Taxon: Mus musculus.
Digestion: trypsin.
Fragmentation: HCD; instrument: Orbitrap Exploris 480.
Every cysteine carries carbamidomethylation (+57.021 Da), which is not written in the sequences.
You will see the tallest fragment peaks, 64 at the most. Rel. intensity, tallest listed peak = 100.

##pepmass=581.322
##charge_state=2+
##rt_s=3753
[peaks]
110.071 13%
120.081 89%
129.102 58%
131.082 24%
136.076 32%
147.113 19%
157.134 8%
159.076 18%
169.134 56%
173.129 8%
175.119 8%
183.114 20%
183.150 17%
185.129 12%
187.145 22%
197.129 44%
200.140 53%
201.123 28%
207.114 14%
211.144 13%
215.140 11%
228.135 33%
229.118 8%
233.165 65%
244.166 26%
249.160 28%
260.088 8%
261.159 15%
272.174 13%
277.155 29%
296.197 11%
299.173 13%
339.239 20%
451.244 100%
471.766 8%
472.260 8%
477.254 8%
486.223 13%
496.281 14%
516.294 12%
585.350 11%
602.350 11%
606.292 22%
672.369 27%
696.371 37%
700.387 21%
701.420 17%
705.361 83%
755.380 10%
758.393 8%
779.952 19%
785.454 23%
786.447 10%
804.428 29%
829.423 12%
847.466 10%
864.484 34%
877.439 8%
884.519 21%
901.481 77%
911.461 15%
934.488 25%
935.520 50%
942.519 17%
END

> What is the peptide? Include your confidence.
LFPVVEAMQK
Estimated probability: 0.99
Could also be: n/a

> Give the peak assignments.
imm. F 120.08
y1-18 129.10
y1 147.11
a2 233.17
b2 261.16
int(PVV) 296.20
y8(2+) 451.24
y5 606.29
y6 705.36
y7 804.43
y8 901.48

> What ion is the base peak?
m/z 451.244 is assigned as y8(2+), that is, the last 8 residues (PVVEAMQK), charge 2+.